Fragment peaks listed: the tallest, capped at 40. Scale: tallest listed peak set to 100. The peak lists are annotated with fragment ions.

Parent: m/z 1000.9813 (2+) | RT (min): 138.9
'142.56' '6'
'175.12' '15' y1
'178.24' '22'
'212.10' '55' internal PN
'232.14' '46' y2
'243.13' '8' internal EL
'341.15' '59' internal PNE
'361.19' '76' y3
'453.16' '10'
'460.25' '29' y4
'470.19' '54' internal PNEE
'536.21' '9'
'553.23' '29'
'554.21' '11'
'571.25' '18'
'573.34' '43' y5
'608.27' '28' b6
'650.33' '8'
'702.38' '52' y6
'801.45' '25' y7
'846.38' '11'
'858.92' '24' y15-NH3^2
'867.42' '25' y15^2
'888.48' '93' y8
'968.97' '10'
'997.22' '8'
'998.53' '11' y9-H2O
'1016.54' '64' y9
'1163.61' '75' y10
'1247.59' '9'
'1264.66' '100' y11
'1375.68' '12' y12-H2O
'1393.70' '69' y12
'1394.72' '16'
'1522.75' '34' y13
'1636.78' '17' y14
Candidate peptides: {"[-17.0265]-QGVPNEETFQSVELVEGR": 0.99}
Molecular formula: C86H133N23O32; Theoretical neutral mass: 1999.9487 Da; Precursor mass error: -0.3 ppm; Explained intensity: 86%; Bond coverage: 15 of 17; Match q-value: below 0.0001; Protein: Calponin-homology (CH) domain-containing protein (cpn-3, O01542); Protein positions: 99-116

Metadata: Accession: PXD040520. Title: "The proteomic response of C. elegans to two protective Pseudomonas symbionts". Derived from Caenorhabditis elegans. The sample: material: whole body; genotype: wild type; treatment: Pseudomonas lurida MYb11; time: 12 h post L4 (young adult); medium: peptone-free medium plates. The digesting enzyme was trypsin. Measured on Orbitrap Fusion Lumos (HCD).